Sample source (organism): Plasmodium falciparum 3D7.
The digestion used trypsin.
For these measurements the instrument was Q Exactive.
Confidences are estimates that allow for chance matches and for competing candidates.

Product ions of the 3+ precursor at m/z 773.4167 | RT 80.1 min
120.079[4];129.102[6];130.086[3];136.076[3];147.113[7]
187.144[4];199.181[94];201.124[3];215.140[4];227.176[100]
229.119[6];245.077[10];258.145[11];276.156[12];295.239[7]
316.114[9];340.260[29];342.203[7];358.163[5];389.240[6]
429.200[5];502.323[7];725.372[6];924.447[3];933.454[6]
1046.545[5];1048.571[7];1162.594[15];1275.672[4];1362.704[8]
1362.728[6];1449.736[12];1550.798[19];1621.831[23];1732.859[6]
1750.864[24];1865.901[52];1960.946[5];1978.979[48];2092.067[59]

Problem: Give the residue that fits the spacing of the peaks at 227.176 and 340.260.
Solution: For a gap of 113.084, the match is leucine or isoleucine (L/I), with residue mass 113.084.

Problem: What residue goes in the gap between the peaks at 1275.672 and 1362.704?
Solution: The two peaks differ by 87.032; this matches serine (S), residue mass 87.032.

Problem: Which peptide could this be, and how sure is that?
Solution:
1) ILLLDEATSSLDSNSEKLIEK	0.99

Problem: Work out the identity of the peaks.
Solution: 129.102 y1-H2O | 130.086 y1-NH3 | 147.113 y1 | 199.181 a2 | 201.124 int. SL | 227.176 b2 | 229.119 int. LD | 245.077 int. DE | 258.145 y2-H2O | 276.156 y2 | 316.114 int. DEA | 340.260 b3 | 342.203 int. LLD | 358.163 int. LDE | 389.240 y3 | 429.200 int. LDEA | 502.323 y4 | 725.372 y13++ | 924.447 y17-H2O++ | 933.454 y17++ | 1046.545 y19++ | 1162.594 y10 | 1275.672 y11 | 1362.704 y12 | 1449.736 y13 | 1550.798 y14 | 1621.831 y15 | 1732.859 y16-H2O | 1750.864 y16 | 1865.901 y17 | 1978.979 y18 | 2092.067 y19

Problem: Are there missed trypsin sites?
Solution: 1: after K17.

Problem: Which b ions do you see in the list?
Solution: b2 and b3.

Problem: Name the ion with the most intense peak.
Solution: The signal at m/z 227.176 corresponds to b2, namely the first 2 residues (IL), charge 1+.